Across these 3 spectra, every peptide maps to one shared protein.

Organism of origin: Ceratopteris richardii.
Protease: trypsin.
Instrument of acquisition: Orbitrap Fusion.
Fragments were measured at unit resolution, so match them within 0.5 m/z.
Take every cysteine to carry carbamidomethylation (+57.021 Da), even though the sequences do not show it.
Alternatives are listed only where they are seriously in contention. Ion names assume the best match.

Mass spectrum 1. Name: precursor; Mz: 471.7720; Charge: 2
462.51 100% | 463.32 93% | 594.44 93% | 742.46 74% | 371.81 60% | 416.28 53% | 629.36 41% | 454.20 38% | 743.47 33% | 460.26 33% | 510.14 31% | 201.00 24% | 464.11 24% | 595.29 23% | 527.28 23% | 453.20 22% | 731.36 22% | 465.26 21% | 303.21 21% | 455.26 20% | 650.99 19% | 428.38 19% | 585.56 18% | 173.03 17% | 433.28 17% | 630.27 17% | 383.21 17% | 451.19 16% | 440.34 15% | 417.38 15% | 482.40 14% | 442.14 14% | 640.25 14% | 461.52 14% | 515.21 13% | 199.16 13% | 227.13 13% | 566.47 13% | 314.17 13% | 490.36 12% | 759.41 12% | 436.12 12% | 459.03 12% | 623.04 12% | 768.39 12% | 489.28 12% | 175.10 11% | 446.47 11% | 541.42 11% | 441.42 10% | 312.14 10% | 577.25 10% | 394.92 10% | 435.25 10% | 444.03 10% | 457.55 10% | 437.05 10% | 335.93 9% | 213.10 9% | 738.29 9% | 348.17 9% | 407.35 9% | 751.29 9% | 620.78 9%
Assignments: 175.10 y1 +R, 303.21 y2 +Q, 416.28 y3 +L, 629.36 y5 +NV, 742.46 y6 +L, 371.81 y6++, 201.00 b2 +AE, 314.17 b3 +L, 527.28 b5 +NV, 768.39 b7 +LQ, 173.03 a2, 462.51 p-H2O++, 417.38 y3 isotope, 630.27 y5 isotope, 743.47 y6 isotope
Interpretation: AELNVLQR
Assignment confidence: almost certain

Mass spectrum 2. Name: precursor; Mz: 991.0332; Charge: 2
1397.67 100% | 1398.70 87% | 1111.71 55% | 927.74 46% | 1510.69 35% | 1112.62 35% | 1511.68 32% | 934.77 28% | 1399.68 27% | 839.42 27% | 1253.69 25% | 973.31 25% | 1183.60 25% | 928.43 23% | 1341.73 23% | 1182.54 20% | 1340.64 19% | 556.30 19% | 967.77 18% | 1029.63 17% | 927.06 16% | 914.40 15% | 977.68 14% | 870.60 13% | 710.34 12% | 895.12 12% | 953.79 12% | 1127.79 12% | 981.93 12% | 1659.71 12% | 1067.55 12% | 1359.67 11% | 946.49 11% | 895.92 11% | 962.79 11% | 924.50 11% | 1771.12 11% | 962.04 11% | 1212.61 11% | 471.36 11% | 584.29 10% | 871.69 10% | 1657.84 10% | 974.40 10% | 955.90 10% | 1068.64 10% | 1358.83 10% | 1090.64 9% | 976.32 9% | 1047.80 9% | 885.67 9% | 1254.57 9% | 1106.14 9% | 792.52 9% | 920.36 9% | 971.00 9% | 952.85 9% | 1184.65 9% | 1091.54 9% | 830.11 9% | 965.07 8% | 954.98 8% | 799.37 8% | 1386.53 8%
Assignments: 839.42 y7, 1067.55 y9 +DI, 1182.54 y10 +D, 1253.69 y11 +A, 1340.64 y12 +S, 1397.67 y13 +G, 1510.69 y14 +L, 1657.84 y15 +F, 471.36 b4, 584.29 b5 +L, 799.37 b8 +GSA, 914.40 b9 +D, 1029.63 b10 +D, 710.34 b7-H2O, 556.30 a5, 981.93 p-H2O++, 1068.64 y9 isotope, 1254.57 y11 isotope, 1398.70 y13 isotope, 1511.68 y14 isotope
Interpretation: LPLFLGSADDISELLSYK
Assignment confidence: almost certain

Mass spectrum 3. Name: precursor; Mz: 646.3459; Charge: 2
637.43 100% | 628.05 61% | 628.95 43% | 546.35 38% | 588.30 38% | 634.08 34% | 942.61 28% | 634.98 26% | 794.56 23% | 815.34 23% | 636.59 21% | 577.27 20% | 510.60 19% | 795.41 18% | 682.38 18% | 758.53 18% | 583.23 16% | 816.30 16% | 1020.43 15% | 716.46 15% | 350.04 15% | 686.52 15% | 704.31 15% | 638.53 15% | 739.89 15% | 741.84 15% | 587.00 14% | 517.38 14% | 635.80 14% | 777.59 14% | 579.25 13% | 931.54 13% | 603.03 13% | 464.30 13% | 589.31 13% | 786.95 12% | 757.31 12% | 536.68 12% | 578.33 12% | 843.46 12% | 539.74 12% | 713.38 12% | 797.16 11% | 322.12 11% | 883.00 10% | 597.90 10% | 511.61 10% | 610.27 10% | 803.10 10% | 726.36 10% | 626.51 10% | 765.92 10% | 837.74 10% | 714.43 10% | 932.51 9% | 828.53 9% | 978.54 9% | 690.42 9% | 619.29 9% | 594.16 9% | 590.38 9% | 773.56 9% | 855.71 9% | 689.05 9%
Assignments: 588.30 y5, 815.34 y8 +GGL, 978.54 y9 +Y, 546.35 y10++ +L, 704.31 b7, 1020.43 b10 +AMN, 637.43 p-H2O++, 589.31 y5 isotope
Interpretation: TVLYGGLAMNPR
Assignment confidence: almost certain

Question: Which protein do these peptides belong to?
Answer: fructose-bisphosphatase (KP509_15G024400, A0A8T2T5I1).

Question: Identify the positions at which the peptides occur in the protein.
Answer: AELNVLQR (218-225), TVLYGGLAMNPR (326-337), LPLFLGSADDISELLSYK (379-396).

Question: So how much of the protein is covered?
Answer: 9% (38 of 408 residues).